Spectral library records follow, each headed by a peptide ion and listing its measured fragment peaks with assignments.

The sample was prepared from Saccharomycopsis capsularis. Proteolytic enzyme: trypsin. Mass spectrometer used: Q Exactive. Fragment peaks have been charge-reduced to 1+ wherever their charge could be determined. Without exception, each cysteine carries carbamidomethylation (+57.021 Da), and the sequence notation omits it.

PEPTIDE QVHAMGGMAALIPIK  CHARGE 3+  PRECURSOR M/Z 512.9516
102.055/43,
104.053/351 = M immonium,
110.071/350 = H immonium,
115.086/74 = internal-AA-CO,
118.086/36,
120.080/415,
129.102/271 = y1-H2O,
130.086/217 = y1-NH3,
136.075/144,
141.102/37,
143.081/52 = internal-AA,
143.117/38,
147.112/406 = y1,
157.133/71 = internal-AL-CO,
173.128/48,
175.118/74,
183.113/53,
183.148/370 = internal-IP-CO,
185.128/90 = internal-AL,
185.164/47,
187.143/40,
199.179/64 = internal-LI-CO,
200.138/103 = a2,
201.123/158,
202.106/86,
209.103/56 = internal-HA,
211.143/325 = internal-IP,
217.132/79,
227.175/47 = internal-LI,
244.166/47,
245.127/51,
251.149/44,
256.165/106 = internal-AAL,
258.169/52,
260.196/119 = y2,
322.135/36,
336.164/35,
347.182/66 = b3-H2O,
348.164/64 = b3-NH3,
357.248/999 = y3,
365.191/102 = b3,
418.220/42 = b4-H2O,
419.202/79 = b4-NH3,
436.230/69 = b4,
470.332/184 = y4,
555.255/61,
567.268/38 = b5,
581.245/48,
583.414/133 = y5,
654.451/177 = y6,
663.299/107 = b7-H2O,
664.285/146 = b7-NH3,
668.342/102,
681.309/324 = b7,
725.492/106 = y7,
736.349/41,
736.354/104,
795.331/55 = b8-NH3,
812.346/171 = b8,
815.406/99,
883.379/51 = b9,
912.454/37,
912.461/166,
1024.548/300
Certainty: very high

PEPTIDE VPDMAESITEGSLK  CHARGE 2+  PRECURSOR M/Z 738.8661
104.053/32 = M immonium,
120.081/53,
126.055/28,
129.102/123 = y1-H2O,
130.086/98 = y1-NH3,
136.076/51,
141.102/26,
147.076/28,
147.112/171 = y1,
165.048/94,
169.133/280 = a2,
172.072/25,
185.092/213 = internal-PD-CO,
197.128/133 = b2,
201.086/46 = internal-AE,
201.123/34 = internal-SI,
203.084/37 = internal-MA,
213.086/999 = internal-PD,
219.080/50 = internal-DM-CO,
229.119/26,
230.114/31,
245.128/25,
247.074/74 = internal-DM,
260.196/93 = y2,
284.123/36,
288.119/48 = internal-AES,
294.144/27 = b3-H2O,
311.095/53,
312.154/324 = b3,
316.131/45,
318.111/32 = internal-DMA,
332.161/25,
344.126/434 = internal-PDM,
347.228/48 = y3,
367.196/98,
375.153/29,
387.170/51,
404.249/251 = y4,
415.158/172,
443.195/61 = b4,
468.208/27,
486.236/53 = a5,
514.230/39 = b5,
516.212/31,
533.290/118 = y5,
544.205/163 = internal-PDMAE,
613.226/26,
625.270/31,
631.235/31 = internal-PDMAES,
634.338/311 = y6,
680.823/28 = y13-NH3 2+,
726.303/51,
747.421/126 = y7,
816.441/32 = y8-H2O,
834.454/512 = y8,
945.483/83 = y9-H2O,
963.496/486 = y9,
1016.513/26 = y10-H2O,
1034.532/493 = y10,
1165.572/306 = y11,
1280.598/369 = y12,
1377.616/71,
1377.652/559 = y13,
1476.722/236 = precursor
Certainty: very high

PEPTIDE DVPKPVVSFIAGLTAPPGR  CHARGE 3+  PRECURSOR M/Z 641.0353
101.071/28,
107.143/23,
112.087/60 = R-NH3 immonium,
120.081/610 = F immonium,
129.102/95,
136.075/114,
143.118/44,
147.112/39,
155.081/31 = internal-PG,
157.096/27,
157.133/26 = internal-IA-CO,
169.133/42 = internal-VP-CO,
175.119/83 = y1,
185.128/33 = internal-IA,
187.107/335 = a2,
197.127/68 = internal-VP,
199.180/25,
213.626/111 = y4 2+,
215.102/122 = b2,
215.139/22 = internal-LT,
219.910/23,
226.155/140 = internal-PK,
233.165/43,
242.149/74 = internal-IAG,
252.133/36 = internal-PPG,
254.150/41,
269.161/56,
270.145/64 = internal-TAP,
296.193/34 = internal-PVV,
312.167/62 = y3-NH3,
325.185/52,
329.192/59 = y3,
353.215/28,
366.213/120,
368.228/34,
369.220/26,
408.235/63 = y4-H2O,
409.218/160 = y4-NH3,
426.244/999 = y4,
476.264/79 = b9-H2O 2+,
497.280/485 = y5,
498.794/63,
521.342/51 = internal-PKPVV,
577.840/41,
590.364/62,
591.838/25,
598.329/556 = y6,
608.379/51,
609.370/27,
646.210/23,
711.407/93 = y7,
732.427/22 = y15-H2O 2+,
750.419/27 = y8-H2O,
755.442/254,
768.434/404 = y8,
804.458/179 = b8-H2O,
821.462/33 = y9-H2O,
822.455/88,
839.466/268 = y9,
868.532/49,
952.536/30,
969.529/240 = b9,
996.584/36,
1082.625/94 = b10
Certainty: very high